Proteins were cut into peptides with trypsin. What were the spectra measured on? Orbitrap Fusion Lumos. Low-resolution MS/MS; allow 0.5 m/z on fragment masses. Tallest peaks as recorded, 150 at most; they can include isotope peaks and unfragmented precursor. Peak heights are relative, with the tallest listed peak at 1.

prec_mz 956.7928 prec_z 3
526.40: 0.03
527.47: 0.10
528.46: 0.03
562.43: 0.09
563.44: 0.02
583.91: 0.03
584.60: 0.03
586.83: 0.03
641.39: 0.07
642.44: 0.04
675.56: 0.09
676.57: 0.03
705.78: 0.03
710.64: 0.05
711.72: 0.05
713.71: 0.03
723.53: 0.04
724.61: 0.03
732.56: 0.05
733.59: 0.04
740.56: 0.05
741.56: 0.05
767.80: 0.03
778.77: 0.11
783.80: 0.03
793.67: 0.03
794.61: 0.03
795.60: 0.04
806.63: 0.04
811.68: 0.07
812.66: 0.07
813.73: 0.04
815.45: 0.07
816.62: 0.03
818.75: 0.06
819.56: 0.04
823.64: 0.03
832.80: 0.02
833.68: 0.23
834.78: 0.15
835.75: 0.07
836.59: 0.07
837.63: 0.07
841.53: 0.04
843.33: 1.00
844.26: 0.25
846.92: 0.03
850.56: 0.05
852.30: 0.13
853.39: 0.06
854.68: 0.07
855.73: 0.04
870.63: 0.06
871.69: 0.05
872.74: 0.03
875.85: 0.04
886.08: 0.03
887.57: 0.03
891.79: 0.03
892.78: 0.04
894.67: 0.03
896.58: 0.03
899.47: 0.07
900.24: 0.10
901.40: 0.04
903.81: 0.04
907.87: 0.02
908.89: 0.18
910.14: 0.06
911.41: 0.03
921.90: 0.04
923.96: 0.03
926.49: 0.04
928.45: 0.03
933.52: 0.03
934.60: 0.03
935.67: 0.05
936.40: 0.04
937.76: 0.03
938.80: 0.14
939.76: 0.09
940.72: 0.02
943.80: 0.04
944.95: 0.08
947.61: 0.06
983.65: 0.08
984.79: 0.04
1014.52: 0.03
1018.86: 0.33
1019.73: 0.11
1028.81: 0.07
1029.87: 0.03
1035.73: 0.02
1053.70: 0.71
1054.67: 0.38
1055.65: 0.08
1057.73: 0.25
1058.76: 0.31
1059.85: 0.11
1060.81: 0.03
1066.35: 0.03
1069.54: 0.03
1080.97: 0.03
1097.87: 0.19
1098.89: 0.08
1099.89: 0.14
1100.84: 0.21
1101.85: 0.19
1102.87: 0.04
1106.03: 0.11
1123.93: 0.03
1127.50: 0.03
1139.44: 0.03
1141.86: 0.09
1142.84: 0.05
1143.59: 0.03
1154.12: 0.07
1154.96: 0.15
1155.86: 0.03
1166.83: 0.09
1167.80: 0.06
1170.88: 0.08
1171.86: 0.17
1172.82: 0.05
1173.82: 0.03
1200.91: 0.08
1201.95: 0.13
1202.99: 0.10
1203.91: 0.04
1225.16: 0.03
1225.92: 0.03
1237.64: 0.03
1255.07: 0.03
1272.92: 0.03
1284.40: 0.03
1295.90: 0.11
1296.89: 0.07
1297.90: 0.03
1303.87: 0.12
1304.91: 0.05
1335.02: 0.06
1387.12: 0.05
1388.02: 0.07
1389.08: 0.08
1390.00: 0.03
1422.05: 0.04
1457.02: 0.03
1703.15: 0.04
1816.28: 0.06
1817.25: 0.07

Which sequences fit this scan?
- FEEGVIGTPQLTDSVELPDTVDFM(ox)GR - very strong

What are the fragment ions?
526.40 y4, 641.39 y5, 740.56 y6, 841.53 y7, 1053.70 y9, 527.47 y9 2+, 1166.83 y10, 1295.90 y11, 1018.86 y18 2+, 1097.87 y20 2+, 562.43 b5, 675.56 b6, 732.56 b7, 833.68 b8, 1058.76 b10, 1171.86 b11, 1272.92 b12, 852.30 b16 2+, 908.89 b17 2+, 823.64 y7-H2O, 778.77 b15-H2O 2+, 843.33 b16-H2O 2+, 1106.03 b21-H2O 2+, 563.44 b5 13C, 676.57 b6 13C, 834.78 b8 13C, 1054.67 y9 13C, 1059.85 b10 13C, 1167.80 y10 13C, 1172.82 b11 13C

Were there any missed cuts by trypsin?
Zero.

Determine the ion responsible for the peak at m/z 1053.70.
The ion y9 gives the peak at m/z 1053.70; it corresponds to the last 9 residues (PDTVDFMGR), charge 1+.

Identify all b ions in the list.
b5, b6, b7, b8, b10, b11, b12, b16 and b17.

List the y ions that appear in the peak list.
y4, y5, y6, y7, y9, y10, y11, y18 and y20.